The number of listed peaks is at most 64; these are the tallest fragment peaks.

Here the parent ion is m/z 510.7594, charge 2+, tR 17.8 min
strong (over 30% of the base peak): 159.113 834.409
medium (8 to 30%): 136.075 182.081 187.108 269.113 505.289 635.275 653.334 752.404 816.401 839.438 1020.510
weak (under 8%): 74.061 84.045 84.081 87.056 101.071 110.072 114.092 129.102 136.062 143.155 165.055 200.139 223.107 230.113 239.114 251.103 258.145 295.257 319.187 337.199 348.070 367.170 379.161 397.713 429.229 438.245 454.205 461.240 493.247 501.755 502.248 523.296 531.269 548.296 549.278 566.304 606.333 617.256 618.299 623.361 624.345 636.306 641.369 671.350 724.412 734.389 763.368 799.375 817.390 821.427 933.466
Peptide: SVAKHTQSY (firm, 99%)
PTMs: none
Molecular formula: C44H69N13O15
Monoisotopic mass: 1019.5036 Da
Precursor mass error: +0.6 ppm
Intensity explained: 78%
Organism: Homo sapiens
Interpreted peaks:
imm. T 74.061
imm. Q-NH3 84.045
imm. K-NH3 84.081
imm. Q 101.071
imm. H 110.072
imm. Y 136.075
a2 159.113
y1 182.081
b2 187.108
internal AK 200.139
internal TQ 230.113
internal HT 239.114
y2-H2O 251.103
b3 258.145
y2 269.113
internal AKH 337.199
internal HTQ 367.170
y3-H2O 379.161
internal AKHT 438.245
internal HTQS 454.205
parent-H2O 2+ 501.755
parent-NH3 2+ 502.248
b5-H2O 505.289
b5 523.296
b6-H2O 606.333
b6 624.345
y5 635.275
a7 724.412
b7-H2O 734.389
b7 752.404
y6 763.368
y7-H2O 816.401
y7-NH3 817.390
b8-H2O 821.427
y7 834.409
b8 839.438
parent 1020.510

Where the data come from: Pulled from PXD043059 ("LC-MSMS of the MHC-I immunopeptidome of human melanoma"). The biological material was derived from Homo sapiens. The peptides under study were measured in the absence of a protease digestion step. Tandem mass spectra were obtained on orbitrap.